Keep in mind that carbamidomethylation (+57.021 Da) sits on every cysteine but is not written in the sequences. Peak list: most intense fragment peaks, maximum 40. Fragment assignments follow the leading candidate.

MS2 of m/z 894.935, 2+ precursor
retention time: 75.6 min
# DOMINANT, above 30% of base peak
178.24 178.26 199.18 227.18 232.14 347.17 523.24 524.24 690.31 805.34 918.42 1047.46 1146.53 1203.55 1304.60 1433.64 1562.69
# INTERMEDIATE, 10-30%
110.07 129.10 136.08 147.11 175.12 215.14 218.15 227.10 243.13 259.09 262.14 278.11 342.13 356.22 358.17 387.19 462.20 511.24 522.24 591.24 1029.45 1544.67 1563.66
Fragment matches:
175.12	y1 +R
232.14	y2 +G
347.17	y3 +D
462.20	y4 +D
591.24	y5 +E
690.31	y6 +V
805.34	y7 +D
918.42	y8 +I
1047.46	y9 +E
1146.53	y10 +V
1203.55	y11 +G
1304.60	y12 +T
1433.64	y13 +E
1562.69	y14 +E
227.18	b2 +II
356.22	b3 +E
1029.45	y9-H2O
1544.67	y14-H2O
199.18	a2
215.14	internal IE-CO
243.13	internal IE
259.09	internal EE
387.19	internal ETGV
Candidates, best first:
* IIEETGVEIDVEDDGR | 90%
Mods: none
Calculated mass: 1787.8425 Da
Explained intensity: 72%
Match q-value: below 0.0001
Measured neutral mass: 1787.855 Da

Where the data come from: Sampled organism(s): Moorella thermoacetica ATCC 39073. Sample conditions: strain: ATCC 39073. Enzyme: trypsin. Recorded with HCD fragmentation (instrument: Orbitrap Fusion Lumos).